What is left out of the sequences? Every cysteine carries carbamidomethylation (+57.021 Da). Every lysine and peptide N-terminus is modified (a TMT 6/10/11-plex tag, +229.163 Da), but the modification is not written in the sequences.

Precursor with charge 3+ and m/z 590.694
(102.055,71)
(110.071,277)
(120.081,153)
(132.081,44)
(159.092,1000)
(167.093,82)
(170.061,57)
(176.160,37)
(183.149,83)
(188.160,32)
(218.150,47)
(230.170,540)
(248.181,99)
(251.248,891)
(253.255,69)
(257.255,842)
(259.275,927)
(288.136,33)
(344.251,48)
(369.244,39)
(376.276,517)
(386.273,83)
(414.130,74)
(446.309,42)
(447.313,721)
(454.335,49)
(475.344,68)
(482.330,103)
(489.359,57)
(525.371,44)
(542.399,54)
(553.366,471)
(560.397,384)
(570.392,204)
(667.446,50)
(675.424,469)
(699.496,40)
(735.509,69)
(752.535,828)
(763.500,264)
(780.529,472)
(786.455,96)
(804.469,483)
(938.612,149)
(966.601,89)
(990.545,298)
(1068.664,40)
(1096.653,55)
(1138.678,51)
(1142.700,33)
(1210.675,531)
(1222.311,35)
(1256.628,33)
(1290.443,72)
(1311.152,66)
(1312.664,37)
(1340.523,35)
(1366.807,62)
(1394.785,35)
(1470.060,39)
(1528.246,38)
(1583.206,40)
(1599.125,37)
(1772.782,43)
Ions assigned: 376.28: y1 +K, 447.31: y2 +A, 560.40: y3 +L, 675.42: y4 +D, 804.47: y5 +E, 990.55: y6 +W, 386.27: b1 +R, 570.39: b3 +LA, 667.45: b4 +P, 780.53: b5 +I, 966.60: b6 +W, 1210.68: b8 +ED, 786.46: y5-H2O, 482.33: b2-NH3, 553.37: b3-NH3, 763.50: b5-NH3, 542.40: a3, 752.54: a5, 938.61: a6, 102.06: imm E, 159.09: imm W, 230.17: whole tag
Putative peptide: RLAPIWEDLAK
Assignment confidence: 99%
Formula: C77[13C]8H138N18[15N]2O20
Intensity explained: 61%
Cleavages seen: 9 of 10
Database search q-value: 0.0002
Species: Mytilus galloprovincialis
Measured neutral mass: 1769.060 Da

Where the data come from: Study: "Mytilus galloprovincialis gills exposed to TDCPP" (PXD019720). This one is from Mytilus galloprovincialis. Conditions of this sample: run type: fraction series; material: gills; mixed conditions: control, solvent control (acetone) and TDCPP 10 µg/L at 7 and 28 days; extract: high pH reversed-phase peptide fraction; fraction: fraction 7. Protein cleavage by trypsin. Analysis was carried out on LTQ Orbitrap Elite.